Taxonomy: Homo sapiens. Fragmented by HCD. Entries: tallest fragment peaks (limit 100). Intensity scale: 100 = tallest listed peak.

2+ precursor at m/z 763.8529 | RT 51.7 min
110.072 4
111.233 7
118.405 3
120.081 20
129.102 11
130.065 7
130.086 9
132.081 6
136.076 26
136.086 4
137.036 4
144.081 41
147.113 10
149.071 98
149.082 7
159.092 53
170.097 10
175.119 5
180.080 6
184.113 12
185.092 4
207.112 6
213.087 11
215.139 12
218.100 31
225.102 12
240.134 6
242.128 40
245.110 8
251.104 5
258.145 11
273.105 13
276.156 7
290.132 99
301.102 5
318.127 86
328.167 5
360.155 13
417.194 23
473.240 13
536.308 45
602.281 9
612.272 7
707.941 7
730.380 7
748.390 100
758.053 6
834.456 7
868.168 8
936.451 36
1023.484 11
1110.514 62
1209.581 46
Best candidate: WMVSSGMPDFLEK - very strong
PTMs: none | Elemental formula: C69H103N15O20S2 | Calculated mass: 1525.6945 Da | Error: -2.1 ppm | Share of listed intensity explained: 62% | Backbone bonds with an ion: 8 of 12 | From protein: StAR-related lipid transfer protein 7, mitochondrial (STARD7, Q9NQZ5) | Organism: Homo sapiens | Order not fixed by the main ion series: W1-M2, G6-M7, P8-D9, F10-L11
Peaks accounted for: y6 = 748.39, a2 = 290.13, b2 = 318.13, y10 = 1110.51, W immonium = 159.09, y11 = 1209.58, y4 = 536.31, y8 = 936.45, b3 = 417.19, F immonium = 120.08, int PDF = 360.16, int PDFL = 473.24, y2-H2O = 258.15, y1-H2O = 129.10, int PD = 213.09, y9 = 1023.48, y1 = 147.11, y1-NH3 = 130.09, int PDFLE = 602.28, y2 = 276.16, y6-H2O = 730.38, int PD-CO = 185.09